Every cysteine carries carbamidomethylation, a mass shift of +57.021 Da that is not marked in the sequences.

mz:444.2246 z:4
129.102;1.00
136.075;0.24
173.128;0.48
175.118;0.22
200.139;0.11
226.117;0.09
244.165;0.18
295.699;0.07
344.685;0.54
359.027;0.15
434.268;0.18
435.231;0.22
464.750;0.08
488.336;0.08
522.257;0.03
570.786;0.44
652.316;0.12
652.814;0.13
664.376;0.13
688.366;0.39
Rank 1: DGVAKYPDTYTKPYR [0.99]
Mods: none
Precursor error: -2.3 ppm
Matched intensity: 33%
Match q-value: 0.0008
Protein: VacJ lipoprotein (vacJ, Q88KX6)
Residues: 162-176
Protein's organism: Pseudomonas putida
Neutral mass: 1772.869 Da
Annotation: imm. Y 136.075 | y1 175.118 | y3 435.231 | y7++ 464.750 | y8++ 522.257 | y9++ 570.786 | y10++ 652.316 | y10++ iso1 652.814 | y5 664.376

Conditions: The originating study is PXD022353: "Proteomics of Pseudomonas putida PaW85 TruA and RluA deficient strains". Sampled organism(s): Pseudomonas putida KT2440. Sample conditions: strain: PaW85 (KT2440 isogenic); material: whole cells; genotype: rluA deletion; medium: M9 glucose + casamino acids; time: mid-log phase. The protein sample was treated with trypsin for digestion. These spectra were measured on LTQ Orbitrap XL.